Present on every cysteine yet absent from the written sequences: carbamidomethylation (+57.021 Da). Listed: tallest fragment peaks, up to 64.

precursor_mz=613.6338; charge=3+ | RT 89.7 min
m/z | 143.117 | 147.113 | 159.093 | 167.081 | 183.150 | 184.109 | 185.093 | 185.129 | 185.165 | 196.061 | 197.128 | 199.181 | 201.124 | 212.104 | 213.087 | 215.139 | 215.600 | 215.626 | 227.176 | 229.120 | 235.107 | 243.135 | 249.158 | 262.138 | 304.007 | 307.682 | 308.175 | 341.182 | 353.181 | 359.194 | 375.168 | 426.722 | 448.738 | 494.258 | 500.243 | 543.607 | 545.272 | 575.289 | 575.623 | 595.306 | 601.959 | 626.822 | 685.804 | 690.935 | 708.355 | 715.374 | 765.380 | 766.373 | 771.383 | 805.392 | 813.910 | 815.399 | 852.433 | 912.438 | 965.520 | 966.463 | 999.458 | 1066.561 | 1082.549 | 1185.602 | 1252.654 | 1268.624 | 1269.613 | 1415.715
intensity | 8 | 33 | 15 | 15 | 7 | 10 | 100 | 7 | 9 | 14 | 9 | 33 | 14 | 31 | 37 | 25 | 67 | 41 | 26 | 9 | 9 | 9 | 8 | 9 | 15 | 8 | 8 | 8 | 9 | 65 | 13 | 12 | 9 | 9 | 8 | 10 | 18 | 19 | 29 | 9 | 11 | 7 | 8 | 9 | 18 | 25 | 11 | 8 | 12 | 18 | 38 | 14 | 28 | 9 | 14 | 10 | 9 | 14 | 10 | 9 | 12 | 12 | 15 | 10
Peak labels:
147.113	y1 +K
262.138	y2 +D
359.194	y3 +P
545.272	y4 +W
715.374	y6 +GL
852.433	y7 +H
426.722	y7^2
965.520	y8 +I
1066.561	y9 +T
1252.654	y10 +W
626.822	y10^2
1415.715	y11 +Y
708.355	y11^2
765.380	y12^2 +N
813.910	y13^2 +P
575.289	y14^3 +P
213.087	b2 +DP
341.182	y3-H2O
805.392	y13-NH3^2
185.093	a2
184.109	internal PN-CO
197.128	internal TI-H2O
212.104	internal PN
215.139	internal TI
375.168	internal PNY
159.093	Imm-W
575.623	y14^3+i
Shortlist:
  DPPNYWTIHGLWPDK 99%
Modified residues: none
Mass error: +0.4 ppm
Intensity explained: 56%
Cleavages seen: 13 of 14
Source protein: RNASET2 protein (RNASET2, Q0III8)
Residues: 98-112
Taxon: Bos taurus
Order taken from the database: G10-L11

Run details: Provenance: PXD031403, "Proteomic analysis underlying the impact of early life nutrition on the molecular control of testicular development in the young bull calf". The sample under study is from Bos taurus. Holstein bull calves were fed a high or moderate plane of nutrition for the first 12 weeks of life. Testes parenchyma proteomes were compared to see how early life nutrition affects testicular development. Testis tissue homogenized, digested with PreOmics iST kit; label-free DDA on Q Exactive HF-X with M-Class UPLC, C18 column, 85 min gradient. Experimental condition: material: testes parenchyma. The digestion used trypsin. Fragmentation used: HCD.